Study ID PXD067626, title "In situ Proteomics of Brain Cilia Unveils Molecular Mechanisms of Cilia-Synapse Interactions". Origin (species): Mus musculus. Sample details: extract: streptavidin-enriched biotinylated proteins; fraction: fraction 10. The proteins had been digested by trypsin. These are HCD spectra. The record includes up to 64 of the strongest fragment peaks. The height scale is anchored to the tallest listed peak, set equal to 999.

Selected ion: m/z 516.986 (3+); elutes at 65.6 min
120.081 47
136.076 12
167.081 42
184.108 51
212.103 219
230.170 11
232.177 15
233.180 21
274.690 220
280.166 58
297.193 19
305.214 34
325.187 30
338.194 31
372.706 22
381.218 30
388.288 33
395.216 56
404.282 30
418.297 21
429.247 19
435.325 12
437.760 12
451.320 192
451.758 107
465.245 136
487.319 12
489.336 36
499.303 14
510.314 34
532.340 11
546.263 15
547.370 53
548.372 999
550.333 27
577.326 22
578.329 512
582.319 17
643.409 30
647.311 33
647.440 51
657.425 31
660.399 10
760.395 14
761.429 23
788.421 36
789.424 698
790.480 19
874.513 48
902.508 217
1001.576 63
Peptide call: (+304.21)-C(+57.02)LPNIVPK(+304.21) (very high, 99%)
PTMs: a TMTpro tag on the N-terminus, carbamidomethylation on C1 and a TMTpro tag on K8 | Molecular formula: C58[13C]14H123N13[15N]4O17S | Theoretical neutral mass: 1547.9355 Da | From protein: Stalled ribosome sensor GCN1 (Gcn1, E9PVA8) | Measured neutral mass: 1547.936 Da | Order not fixed by the main ion series: P3-N4
Fragment ions: PN-28 internal = 184.108, PN internal = 212.103, y2^2+ = 274.690, intact tag = 305.214, LPN internal = 325.187, y1 = 451.320, b1 = 465.245, y2 = 548.372, a2 = 550.333, b2 = 578.329, y3 = 647.440, a4 = 761.429, b4 = 789.424, a5 = 874.513, b5 = 902.508, b6 = 1001.576